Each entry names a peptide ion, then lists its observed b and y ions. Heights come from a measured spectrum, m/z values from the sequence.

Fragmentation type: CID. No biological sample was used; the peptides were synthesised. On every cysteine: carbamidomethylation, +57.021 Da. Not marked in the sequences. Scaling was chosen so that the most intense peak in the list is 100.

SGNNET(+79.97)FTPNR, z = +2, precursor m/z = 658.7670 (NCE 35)
289.162 (4) (y2)
373.147 (3) (b4)
386.215 (100) (y3)
408.176 (2) (y6 2+)
472.697 (2) (y7 2+)
487.262 (60) (y4)
502.189 (9) (b5)
529.719 (6) (y8 2+)
586.740 (8) (y9 2+)
615.251 (6) (y10 2+)
634.331 (18) (y5)
815.345 (20) (y6)
830.272 (4) (b7)
931.319 (12) (b8)
944.387 (5) (y7)
1058.430 (4) (y8)
1142.415 (2) (b10)

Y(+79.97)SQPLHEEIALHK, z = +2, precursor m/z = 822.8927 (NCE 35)
284.172 (12) (y2)
331.069 (15) (b2)
397.256 (19) (y3)
459.128 (26) (b3)
468.293 (25) (y4)
488.764 (10) (y8 2+)
532.708 (1) (b8 2+)
545.306 (3) (y9 2+)
556.180 (4) (b4)
581.377 (27) (y5)
589.250 (4) (b9 2+)
593.833 (40) (y10 2+)
624.768 (7) (b10 2+)
657.862 (4) (y11 2+)
669.264 (8) (b5)
681.310 (7) (b11 2+)
701.378 (26) (y12 2+)
710.420 (23) (y6)
749.840 (100) (b12 2+)
806.323 (31) (b6)
839.462 (30) (y7)
935.366 (19) (b7)
976.521 (45) (y8)
1064.408 (31) (b8)
1089.605 (9) (y9)
1177.493 (45) (b9)
1186.658 (99) (y10)
1248.530 (41) (b10)
1314.716 (1) (y11)
1361.614 (100) (b11)
1401.749 (2) (y12)
1498.673 (7) (b12)

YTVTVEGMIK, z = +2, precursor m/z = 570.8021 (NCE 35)
260.197 (4) (y2)
265.118 (25) (b2)
364.187 (3) (b3)
391.237 (2) (y3)
438.747 (10) (y8 2+)
448.259 (19) (y4)
465.234 (8) (b4)
489.270 (2) (y9 2+)
577.301 (21) (y5)
676.370 (32) (y6)
693.345 (5) (b6)
750.367 (2) (b7)
777.417 (75) (y7)
876.486 (100) (y8)
881.407 (3) (b8)
977.534 (10) (y9)
994.491 (4) (b9)

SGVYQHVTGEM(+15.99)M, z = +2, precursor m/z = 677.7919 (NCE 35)
244.129 (4) (b3)
297.094 (29) (y2)
407.193 (4) (b4)
426.136 (3) (y3)
465.227 (6) (b9 2+)
483.158 (23) (y4)
529.749 (11) (b10 2+)
535.251 (6) (b5)
556.231 (24) (y9 2+)
584.205 (28) (y5)
603.266 (100) (b11 2+)
605.765 (10) (y10 2+)
634.276 (5) (y11 2+)
771.378 (40) (b7)
820.333 (16) (y7)
872.426 (73) (b8)
929.448 (11) (b9)
948.391 (10) (y8)
1058.490 (58) (b10)
1111.455 (15) (y9)
1205.526 (3) (b11)

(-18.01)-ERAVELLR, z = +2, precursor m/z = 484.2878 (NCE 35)
175.119 (45) (y1)
268.140 (47) (b2)
284.148 (1) (b5 2+)
288.203 (16) (y2)
315.203 (1) (y5 2+)
339.178 (7) (b3)
340.690 (2) (b6 2+)
350.721 (3) (y6 2+)
401.287 (80) (y3)
428.772 (2) (y7 2+)
438.246 (17) (b4)
530.330 (74) (y4)
567.289 (78) (b5)
629.398 (34) (y5)
680.373 (62) (b6)
700.435 (100) (y6)
793.457 (71) (b7)

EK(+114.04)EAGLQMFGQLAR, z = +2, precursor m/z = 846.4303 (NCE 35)
246.156 (3) (y2)
359.240 (17) (y3)
372.188 (13) (b2)
411.718 (1) (y7 2+)
487.299 (10) (y4)
501.230 (19) (b3)
532.289 (2) (y9 2+)
544.320 (85) (y5)
572.267 (5) (b4)
574.774 (3) (b9 2+)
596.319 (2) (y11 2+)
629.289 (3) (b5)
660.840 (2) (y12 2+)
667.314 (2) (b11 2+)
691.389 (77) (y6)
723.856 (2) (b12 2+)
742.373 (12) (b6)
759.375 (2) (b13 2+)
781.909 (14) (y13 2+)
822.429 (86) (y7)
870.432 (8) (b7)
950.488 (100) (y8)
1001.472 (11) (b8)
1063.572 (26) (y9)
1120.593 (89) (y10)
1148.541 (13) (b9)
1191.630 (66) (y11)
1205.562 (3) (b10)
1320.673 (50) (y12)
1333.620 (7) (b11)
1446.705 (6) (b12)
1517.742 (9) (b13)